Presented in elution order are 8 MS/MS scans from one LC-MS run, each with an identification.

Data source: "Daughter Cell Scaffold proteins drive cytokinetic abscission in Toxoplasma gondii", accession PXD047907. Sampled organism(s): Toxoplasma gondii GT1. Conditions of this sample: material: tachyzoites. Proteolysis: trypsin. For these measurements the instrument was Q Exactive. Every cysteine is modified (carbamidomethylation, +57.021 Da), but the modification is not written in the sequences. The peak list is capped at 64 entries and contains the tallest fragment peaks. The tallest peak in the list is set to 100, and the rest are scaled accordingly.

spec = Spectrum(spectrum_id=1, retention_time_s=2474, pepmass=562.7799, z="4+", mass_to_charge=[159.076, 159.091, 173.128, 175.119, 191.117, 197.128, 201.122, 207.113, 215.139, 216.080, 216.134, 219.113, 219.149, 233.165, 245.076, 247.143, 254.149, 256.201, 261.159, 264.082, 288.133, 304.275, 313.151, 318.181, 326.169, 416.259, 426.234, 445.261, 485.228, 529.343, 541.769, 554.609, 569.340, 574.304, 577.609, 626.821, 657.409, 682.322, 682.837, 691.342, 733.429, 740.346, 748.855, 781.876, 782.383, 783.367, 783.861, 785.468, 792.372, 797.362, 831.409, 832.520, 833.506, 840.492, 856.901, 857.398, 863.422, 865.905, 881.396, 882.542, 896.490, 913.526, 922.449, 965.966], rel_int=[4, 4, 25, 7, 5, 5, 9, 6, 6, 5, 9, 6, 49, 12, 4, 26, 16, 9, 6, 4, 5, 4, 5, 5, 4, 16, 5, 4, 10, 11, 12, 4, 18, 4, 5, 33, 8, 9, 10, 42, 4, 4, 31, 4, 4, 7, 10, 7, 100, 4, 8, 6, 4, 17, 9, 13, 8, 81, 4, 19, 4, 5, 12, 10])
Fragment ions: 175.119 [y1 +R], 445.261 [y4 +GRG], 574.304 [y5 +E], 485.228 [y8²⁺ +HEE], 541.769 [y9²⁺ +L], 626.821 [y11²⁺ +GL], 691.342 [y12²⁺ +E], 748.855 [y13²⁺ +D], 792.372 [y14²⁺ +S], 865.905 [y15²⁺ +F], 577.609 [y15³⁺], 922.449 [y16²⁺ +L], 965.966 [y17²⁺ +S], 247.143 [b2 +VF], 318.181 [b3 +A], 740.346 [y13-NH3²⁺], 783.367 [y14-H2O²⁺], 783.861 [y14-NH3²⁺], 856.901 [y15-H2O²⁺], 857.398 [y15-NH3²⁺], 219.149 [a2], 159.076 [internal AS], 173.128 [internal SL-CO], 191.117 [internal FA-CO], 201.122 [internal SL], 219.113 [internal FA], 233.165 [internal LF-CO], 245.076 [internal DE], 261.159 [internal LF]
Candidate peptides:
1. VFASLFSDEGLLHEEEGRGR - confident, 99%
Formula: C98H150N28O33
Monoisotopic mass: 2247.0920 Da
Intensity explained: 68%
Bond coverage: 13 of 19

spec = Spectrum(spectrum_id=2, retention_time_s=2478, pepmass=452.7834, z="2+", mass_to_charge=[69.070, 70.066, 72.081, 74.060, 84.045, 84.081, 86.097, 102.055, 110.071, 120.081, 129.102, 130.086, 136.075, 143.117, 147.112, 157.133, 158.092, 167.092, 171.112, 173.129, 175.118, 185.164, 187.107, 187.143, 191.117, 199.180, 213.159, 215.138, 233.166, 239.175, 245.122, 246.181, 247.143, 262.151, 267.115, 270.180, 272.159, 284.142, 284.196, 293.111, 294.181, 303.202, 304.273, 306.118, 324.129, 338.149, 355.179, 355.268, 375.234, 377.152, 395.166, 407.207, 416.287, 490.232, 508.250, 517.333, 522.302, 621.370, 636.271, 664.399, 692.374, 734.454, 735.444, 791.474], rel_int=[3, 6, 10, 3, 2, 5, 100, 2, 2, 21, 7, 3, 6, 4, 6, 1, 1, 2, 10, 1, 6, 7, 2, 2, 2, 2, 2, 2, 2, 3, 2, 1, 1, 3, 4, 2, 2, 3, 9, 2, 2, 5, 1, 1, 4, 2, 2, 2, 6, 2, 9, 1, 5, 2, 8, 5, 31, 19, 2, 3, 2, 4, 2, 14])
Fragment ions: 175.118 [y1 +R], 262.151 [y2 +S], 375.234 [y3 +I], 522.302 [y4 +F], 621.370 [y5 +V], 734.454 [y6 +L], 791.474 [y7 +G], 171.112 [b2 +IG], 284.196 [b3 +L], 158.092 [y1-NH3], 245.122 [y2-NH3], 143.117 [a2], 185.164 [internal LV-CO], 213.159 [internal LV], 247.143 [internal VF], 270.180 [internal GLV], 72.081 [imm(V)], 86.097 [imm(L/I)], 120.081 [imm(F)]
Candidate peptides:
1. IGLVFISR - confident, 99%
Formula: C43H73N11O10
Monoisotopic mass: 903.5542 Da
Intensity explained: 65%
Bond coverage: 7 of 7

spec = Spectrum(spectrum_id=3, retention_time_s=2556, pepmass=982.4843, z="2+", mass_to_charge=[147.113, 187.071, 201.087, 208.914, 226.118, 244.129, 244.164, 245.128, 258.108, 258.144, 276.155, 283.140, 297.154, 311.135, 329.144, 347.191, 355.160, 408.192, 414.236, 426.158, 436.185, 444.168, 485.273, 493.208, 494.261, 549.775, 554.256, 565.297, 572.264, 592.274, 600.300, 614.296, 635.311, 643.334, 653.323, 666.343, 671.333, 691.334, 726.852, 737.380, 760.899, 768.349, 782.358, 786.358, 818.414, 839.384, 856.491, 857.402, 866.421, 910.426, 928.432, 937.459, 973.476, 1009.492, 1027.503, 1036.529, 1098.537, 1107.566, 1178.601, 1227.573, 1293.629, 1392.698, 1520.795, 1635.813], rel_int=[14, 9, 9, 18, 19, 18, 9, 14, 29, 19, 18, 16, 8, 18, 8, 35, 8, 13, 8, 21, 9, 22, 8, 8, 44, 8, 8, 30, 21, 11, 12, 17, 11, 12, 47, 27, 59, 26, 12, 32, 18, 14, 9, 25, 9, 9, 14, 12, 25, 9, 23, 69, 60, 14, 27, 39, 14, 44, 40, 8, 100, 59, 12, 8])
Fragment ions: 147.113 [y1 +K], 276.155 [y2 +E], 347.191 [y3 +A], 494.261 [y4 +F], 565.297 [y5 +A], 666.343 [y6 +T], 737.380 [y7 +A], 866.421 [y8 +E], 937.459 [y9 +A], 1036.529 [y10 +V], 1107.566 [y11 +A], 1178.601 [y12 +A], 1293.629 [y13 +D], 1392.698 [y14 +V], 1520.795 [y15 +K], 760.899 [y15²⁺], 1635.813 [y16 +D], 818.414 [y16²⁺], 187.071 [b2 +EG], 258.108 [b3 +A], 329.144 [b4 +A], 444.168 [b5 +D], 572.264 [b6 +K], 671.333 [b7 +V], 786.358 [b8 +D], 857.402 [b9 +A], 928.432 [b10 +A], 1027.503 [b11 +V], 1098.537 [b12 +A], 549.775 [b12²⁺], 1227.573 [b13 +E], 614.296 [b13²⁺], 258.144 [y2-H2O], 311.135 [b4-H2O], 426.158 [b5-H2O], 554.256 [b6-H2O], 653.323 [b7-H2O], 768.349 [b8-H2O], 839.384 [b9-H2O], 910.426 [b10-H2O], 1009.492 [b11-H2O], 691.334 [b15-H2O²⁺], 726.852 [b16-H2O²⁺], 973.476 [p-H2O²⁺], 201.087 [internal AE], 244.129 [internal DK], 414.236 [internal ADKV]
Candidate peptides:
1. EGAADKVDAAVAEATAFAEK - confident, 99%
Formula: C84H134N22O32
Monoisotopic mass: 1962.9535 Da
Intensity explained: 86%
Bond coverage: 18 of 19

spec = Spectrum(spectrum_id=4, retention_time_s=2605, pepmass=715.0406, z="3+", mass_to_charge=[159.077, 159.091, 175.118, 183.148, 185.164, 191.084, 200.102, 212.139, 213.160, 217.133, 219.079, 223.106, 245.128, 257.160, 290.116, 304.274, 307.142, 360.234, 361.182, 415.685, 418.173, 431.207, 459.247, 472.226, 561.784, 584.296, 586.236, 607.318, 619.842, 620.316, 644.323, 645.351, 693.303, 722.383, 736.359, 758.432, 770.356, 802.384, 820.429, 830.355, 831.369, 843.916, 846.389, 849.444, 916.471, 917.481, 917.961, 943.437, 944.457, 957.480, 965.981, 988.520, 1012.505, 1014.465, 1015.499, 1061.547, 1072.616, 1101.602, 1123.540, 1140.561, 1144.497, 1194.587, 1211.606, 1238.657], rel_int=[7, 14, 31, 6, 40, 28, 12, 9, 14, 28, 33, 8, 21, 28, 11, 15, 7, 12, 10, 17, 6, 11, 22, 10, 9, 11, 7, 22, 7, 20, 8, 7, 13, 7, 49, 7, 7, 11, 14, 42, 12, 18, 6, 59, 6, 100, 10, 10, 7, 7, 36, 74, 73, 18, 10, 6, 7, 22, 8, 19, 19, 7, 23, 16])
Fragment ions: 175.118 [y1 +R], 360.234 [y3 +GK], 620.316 [y5 +ME], 820.429 [y7 +SI], 917.481 [y8 +P], 459.247 [y8²⁺], 988.520 [y9 +A], 1101.602 [y10 +I], 1238.657 [y11 +H], 619.842 [y11²⁺], 843.916 [y14²⁺ +WFD], 965.981 [y16²⁺ +PF], 644.323 [y16³⁺], 213.160 [b2 +VL], 957.480 [y16-NH3²⁺], 185.164 [a2], 431.207 [internal PFW], 586.236 [internal WFDH], 693.303 [internal PFWFD], 830.355 [internal PFWFDH], 159.091 [imm(W)]
Candidate peptides:
1. VLPFWFDHIAPSIMEGKR - confident, 99%
Formula: C102H151N25O24S
Monoisotopic mass: 2142.1085 Da
Intensity explained: 43%
Bond coverage: 10 of 17

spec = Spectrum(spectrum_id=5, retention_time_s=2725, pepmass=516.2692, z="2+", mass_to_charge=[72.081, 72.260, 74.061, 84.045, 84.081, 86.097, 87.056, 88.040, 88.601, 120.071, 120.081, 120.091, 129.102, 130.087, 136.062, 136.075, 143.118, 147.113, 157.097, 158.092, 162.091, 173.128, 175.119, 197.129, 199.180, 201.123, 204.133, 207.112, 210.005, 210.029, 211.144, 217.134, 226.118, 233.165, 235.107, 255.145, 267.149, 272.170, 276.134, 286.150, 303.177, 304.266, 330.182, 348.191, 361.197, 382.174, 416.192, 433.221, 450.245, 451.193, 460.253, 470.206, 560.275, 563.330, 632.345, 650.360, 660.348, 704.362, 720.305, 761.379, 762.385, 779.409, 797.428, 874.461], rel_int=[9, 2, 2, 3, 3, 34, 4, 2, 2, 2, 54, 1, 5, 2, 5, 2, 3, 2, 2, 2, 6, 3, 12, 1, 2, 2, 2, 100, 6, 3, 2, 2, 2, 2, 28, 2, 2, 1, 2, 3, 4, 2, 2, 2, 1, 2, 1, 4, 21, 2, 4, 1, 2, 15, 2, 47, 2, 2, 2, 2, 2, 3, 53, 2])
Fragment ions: 175.119 [y1 +R], 303.177 [y2 +Q], 450.245 [y3 +F], 563.330 [y4 +I], 650.360 [y5 +S], 797.428 [y6 +F], 235.107 [b2 +SF], 382.174 [b3 +F], 158.092 [y1-NH3], 286.150 [y2-NH3], 433.221 [y3-NH3], 632.345 [y5-H2O], 451.193 [b4-H2O], 207.112 [a2], 173.128 [internal SI-CO], 201.123 [internal SI], 276.134 [internal FQ], 330.182 [internal FSI-H2O], 348.191 [internal FSI], 84.045 [imm(Q-NH3)], 86.097 [imm(L/I)], 120.081 [imm(F)]
Candidate peptides:
1. SFFSIFQR - confident, 99%
Formula: C50H70N12O12
Monoisotopic mass: 1030.5236 Da
Intensity explained: 79%
Bond coverage: 6 of 7

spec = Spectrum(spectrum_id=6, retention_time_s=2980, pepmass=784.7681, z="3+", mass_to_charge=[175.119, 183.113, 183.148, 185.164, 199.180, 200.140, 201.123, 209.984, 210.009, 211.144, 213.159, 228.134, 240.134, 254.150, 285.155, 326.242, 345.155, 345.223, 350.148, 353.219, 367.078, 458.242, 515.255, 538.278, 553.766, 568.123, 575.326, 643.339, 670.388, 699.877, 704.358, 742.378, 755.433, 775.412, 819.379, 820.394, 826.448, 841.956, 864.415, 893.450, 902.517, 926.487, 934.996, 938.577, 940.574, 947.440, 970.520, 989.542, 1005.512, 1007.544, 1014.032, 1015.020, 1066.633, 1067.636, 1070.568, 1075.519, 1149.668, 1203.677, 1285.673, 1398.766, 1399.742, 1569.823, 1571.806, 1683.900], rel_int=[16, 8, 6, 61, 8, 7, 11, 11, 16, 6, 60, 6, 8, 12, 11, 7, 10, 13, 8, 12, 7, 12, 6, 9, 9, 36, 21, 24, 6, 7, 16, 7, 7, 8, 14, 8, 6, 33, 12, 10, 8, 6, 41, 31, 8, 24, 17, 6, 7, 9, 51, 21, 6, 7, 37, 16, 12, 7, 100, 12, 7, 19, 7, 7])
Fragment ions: 175.119 [y1 +R], 345.223 [y3 +GL], 704.358 [y6 +ETE], 819.379 [y7 +D], 947.440 [y8 +Q], 1075.519 [y9 +K], 538.278 [y9²⁺], 1285.673 [y11 +PL], 643.339 [y11²⁺], 1398.766 [y12 +L], 699.877 [y12²⁺], 1569.823 [y14 +GN], 841.956 [y15²⁺ +L], 934.996 [y16²⁺ +W], 970.520 [y17²⁺ +A], 1014.032 [y18²⁺ +S], 1070.568 [y19²⁺ +L], 213.159 [b2 +VL], 326.242 [b3 +L], 670.388 [b6 +SAW], 1067.636 [b10], 926.487 [y16-NH3²⁺], 1005.512 [y18-NH3²⁺], 185.164 [a2], 183.113 [internal LS-H2O], 183.148 [internal LP-CO], 200.140 [internal NL-CO], 201.123 [internal LS], 211.144 [internal LP], 228.134 [internal NL], 285.155 [internal LGN], 345.155 [internal SAW], 458.242 [internal LSAW]
Candidate peptides:
1. VLLSAWLGNLPLKQDETEGLR - confident, 99%
Formula: C106H174N28O32
Monoisotopic mass: 2351.2849 Da
Intensity explained: 67%
Bond coverage: 14 of 20

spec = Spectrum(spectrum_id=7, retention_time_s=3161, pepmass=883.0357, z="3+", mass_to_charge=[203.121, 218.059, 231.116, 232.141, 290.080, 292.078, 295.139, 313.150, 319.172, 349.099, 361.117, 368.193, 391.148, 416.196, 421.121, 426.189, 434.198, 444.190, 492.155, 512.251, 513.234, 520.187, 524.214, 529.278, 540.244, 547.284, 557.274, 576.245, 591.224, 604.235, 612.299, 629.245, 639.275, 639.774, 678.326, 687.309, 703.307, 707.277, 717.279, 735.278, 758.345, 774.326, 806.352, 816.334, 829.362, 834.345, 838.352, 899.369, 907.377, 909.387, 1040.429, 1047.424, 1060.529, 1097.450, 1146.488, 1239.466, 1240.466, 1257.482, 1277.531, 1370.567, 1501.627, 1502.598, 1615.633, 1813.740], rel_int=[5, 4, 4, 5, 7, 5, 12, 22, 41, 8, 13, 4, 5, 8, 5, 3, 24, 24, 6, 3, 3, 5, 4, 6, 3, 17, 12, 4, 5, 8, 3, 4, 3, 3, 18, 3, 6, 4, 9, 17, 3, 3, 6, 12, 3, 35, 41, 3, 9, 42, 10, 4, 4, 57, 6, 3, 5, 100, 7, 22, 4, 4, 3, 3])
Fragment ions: 232.141 [y2 +GR], 319.172 [y3 +S], 434.198 [y4 +D], 547.284 [y5 +L], 678.326 [y6 +M], 838.352 [y7 +C], 909.387 [y8 +A], 1040.429 [y9 +M], 1097.450 [y10 +G], 1257.482 [y11 +C], 629.245 [y11²⁺], 1370.567 [y12 +I], 1615.633 [y14 +NM], 1813.740 [y16 +PT], 907.377 [y16²⁺], 231.116 [b2 +VM], 391.148 [b3 +C], 520.187 [b4 +E], 591.224 [b5 +A], 735.278 [b7 +SG], 834.345 [b8 +V], 1146.488 [b11 +PTN], 1277.531 [b12 +M], 1239.466 [y11-H2O], 1240.466 [y11-NH3], 816.334 [b8-H2O], 203.121 [a2], 806.352 [a8], 218.059 [internal CG], 290.080 [internal CE], 292.078 [internal MC], 295.139 [internal PTN-H2O], 313.150 [internal PTN], 349.099 [internal CGM], 361.117 [internal CEA], 421.121 [internal MCE], 444.190 [internal PTNM], 492.155 [internal MCEA], 557.274 [internal PTNMI]
Candidate peptides:
1. VMCEASGVPTNMICGMACMLDSGR - confident, 99%
Formula: C103H175N31O36S7
Monoisotopic mass: 2646.0861 Da
Intensity explained: 86%
Bond coverage: 19 of 23

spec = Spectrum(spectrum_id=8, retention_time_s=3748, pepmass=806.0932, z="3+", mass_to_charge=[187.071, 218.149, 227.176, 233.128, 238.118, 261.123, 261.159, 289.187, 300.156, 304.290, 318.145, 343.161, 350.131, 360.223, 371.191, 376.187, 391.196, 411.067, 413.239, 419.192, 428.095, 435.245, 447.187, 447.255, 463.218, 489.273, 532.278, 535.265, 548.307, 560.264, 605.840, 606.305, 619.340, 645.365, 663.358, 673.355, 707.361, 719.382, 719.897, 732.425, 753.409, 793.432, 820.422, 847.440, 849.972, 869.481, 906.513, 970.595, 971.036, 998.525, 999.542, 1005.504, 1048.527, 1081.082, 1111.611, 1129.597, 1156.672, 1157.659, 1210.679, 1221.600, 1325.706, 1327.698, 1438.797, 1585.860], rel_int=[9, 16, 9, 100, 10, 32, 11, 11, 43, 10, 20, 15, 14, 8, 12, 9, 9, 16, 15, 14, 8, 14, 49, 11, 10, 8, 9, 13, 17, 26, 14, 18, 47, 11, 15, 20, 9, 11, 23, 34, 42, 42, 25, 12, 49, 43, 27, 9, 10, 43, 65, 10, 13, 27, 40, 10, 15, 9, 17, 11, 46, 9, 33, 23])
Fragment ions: 218.149 [y2 +AK], 289.187 [y3 +A], 360.223 [y4 +A], 447.255 [y5 +S], 548.307 [y6 +T], 619.340 [y7 +A], 732.425 [y8 +L], 869.481 [y9 +H], 435.245 [y9²⁺], 998.525 [y10 +E], 1111.611 [y11 +L], 1210.679 [y12 +V], 605.840 [y12²⁺], 1325.706 [y13 +D], 663.358 [y13²⁺], 1438.797 [y14 +I], 719.897 [y14²⁺], 1585.860 [y15 +F], 793.432 [y15²⁺], 849.972 [y16²⁺ +L], 906.513 [y17²⁺ +I], 971.036 [y18²⁺ +E], 999.542 [y19²⁺ +G], 1081.082 [y20²⁺ +Y], 1129.597 [y21²⁺ +P], 753.409 [y21³⁺], 419.192 [b4], 238.118 [b3-H2O], 391.196 [a4], 187.071 [internal GE], 227.176 [internal IL], 233.128 [internal PY-CO], 261.123 [internal PY], 261.159 [internal LF], 300.156 [internal GEI], 318.145 [internal PYG], 376.187 [internal FID], 413.239 [internal GEIL], 447.187 [internal PYGE], 463.218 [internal YGEI], 489.273 [internal LFID], 673.355 [internal PYGEIL]
Candidate peptides:
1. ASPYGEILFIDVLEHLATSAAAK - confident, 99%
Formula: C111H174N26O34
Monoisotopic mass: 2415.2686 Da
Intensity explained: 79%
Bond coverage: 20 of 22